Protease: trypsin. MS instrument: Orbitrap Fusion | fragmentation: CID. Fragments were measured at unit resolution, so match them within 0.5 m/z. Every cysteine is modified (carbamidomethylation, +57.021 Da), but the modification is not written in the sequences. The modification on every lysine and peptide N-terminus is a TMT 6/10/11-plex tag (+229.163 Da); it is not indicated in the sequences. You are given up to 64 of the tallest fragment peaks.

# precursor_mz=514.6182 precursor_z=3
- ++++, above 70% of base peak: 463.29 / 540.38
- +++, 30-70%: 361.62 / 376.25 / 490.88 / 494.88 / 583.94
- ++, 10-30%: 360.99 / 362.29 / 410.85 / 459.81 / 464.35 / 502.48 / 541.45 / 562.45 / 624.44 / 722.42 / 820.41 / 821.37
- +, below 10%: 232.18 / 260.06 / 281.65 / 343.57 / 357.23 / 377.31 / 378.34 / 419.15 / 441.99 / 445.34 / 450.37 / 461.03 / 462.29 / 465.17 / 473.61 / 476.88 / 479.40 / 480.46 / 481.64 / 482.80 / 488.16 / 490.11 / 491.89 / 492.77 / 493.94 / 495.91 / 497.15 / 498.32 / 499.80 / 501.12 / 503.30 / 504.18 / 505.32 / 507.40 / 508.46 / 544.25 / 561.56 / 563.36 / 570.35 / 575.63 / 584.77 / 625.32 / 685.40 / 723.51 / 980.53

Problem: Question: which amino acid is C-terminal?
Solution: Lysine, symbol K.

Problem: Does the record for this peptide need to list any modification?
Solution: None.

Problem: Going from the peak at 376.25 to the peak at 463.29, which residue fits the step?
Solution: Here the gap is 87.04, a match for serine (S) with its residue mass of 87.03.

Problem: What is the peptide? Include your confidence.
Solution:
1. GSSYPVCVSK 99%

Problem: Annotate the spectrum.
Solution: 540.38 -> b8^2, 463.29 -> y2, 490.88 -> b7^2, 583.94 -> b9^2, 376.25 -> y1, 410.85 -> b6^2, 562.45 -> y3, 820.41 -> b6, 459.81 -> y6^2, 624.44 -> b4, 360.99 -> b5^2, 722.42 -> y4, 464.35 -> y2+i, 445.34 -> y2-H2O, 723.51 -> y4+i, 563.36 -> y3+i, 980.53 -> b7, 377.31 -> y1+i, 625.32 -> b4+i, 232.18 -> y2^2